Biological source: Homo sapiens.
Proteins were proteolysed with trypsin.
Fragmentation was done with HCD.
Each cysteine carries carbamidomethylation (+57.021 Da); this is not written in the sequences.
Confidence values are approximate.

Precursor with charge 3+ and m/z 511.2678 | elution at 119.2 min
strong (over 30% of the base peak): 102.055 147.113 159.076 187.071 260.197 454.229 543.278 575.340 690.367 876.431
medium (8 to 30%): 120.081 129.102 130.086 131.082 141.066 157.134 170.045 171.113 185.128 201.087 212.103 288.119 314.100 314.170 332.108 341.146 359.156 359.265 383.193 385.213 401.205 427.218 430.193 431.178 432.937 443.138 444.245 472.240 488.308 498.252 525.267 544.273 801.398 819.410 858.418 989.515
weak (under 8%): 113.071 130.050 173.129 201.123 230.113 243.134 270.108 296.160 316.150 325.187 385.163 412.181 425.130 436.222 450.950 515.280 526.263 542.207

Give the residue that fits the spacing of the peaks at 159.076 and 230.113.
Gap of 71.037 observed, consistent with residue mass 71.037 for alanine (A).

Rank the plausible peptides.
1. ASAELALGEN[Deamidated]SEVLK | confident, 99%

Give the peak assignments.
147.11 = y1; 260.20 = y2; 359.27 = y3; 488.31 = y4; 575.34 = y5; 690.37 = y6; 819.41 = y7; 876.43 = y8; 989.52 = y9; 159.08 = b2; 230.11 = b3; 359.16 = b4; 472.24 = b5; 543.28 = b6; 129.10 = y1-H2O; 130.09 = y1-NH3; 801.40 = y7-H2O; 401.21 = y7-H2O(2+); 858.42 = y8-H2O; 141.07 = b2-H2O; 212.10 = b3-H2O; 341.15 = b4-H2O; 454.23 = b5-H2O; 525.27 = b6-H2O; 131.08 = a2; 444.25 = a5; 515.28 = a6; 157.13 = internal LA-CO; 171.11 = internal LG; 185.13 = internal LA; 187.07 = internal GE; 201.09 = internal AE; 243.13 = internal EL; 270.11 = internal SAE-H2O; 288.12 = internal SAE; 296.16 = internal AEL-H2O; 314.10 = internal EN[Deamidated]S-H2O; 314.17 = internal AEL; 316.15 = internal SEV; 332.11 = internal EN[Deamidated]S; 431.18 = internal N[Deamidated]SEV; 102.06 = imm E

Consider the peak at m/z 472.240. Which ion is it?
m/z 472.240, ion b5, the first 5 residues (ASAEL), charge 1+.

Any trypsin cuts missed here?
None were missed.

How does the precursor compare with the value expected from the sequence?
The calculated m/z equals 511.2665; accordingly, the error equals +2.5 ppm.

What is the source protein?
Aspartate aminotransferase, mitochondrial (GOT2, P00505), residues 108 to 122.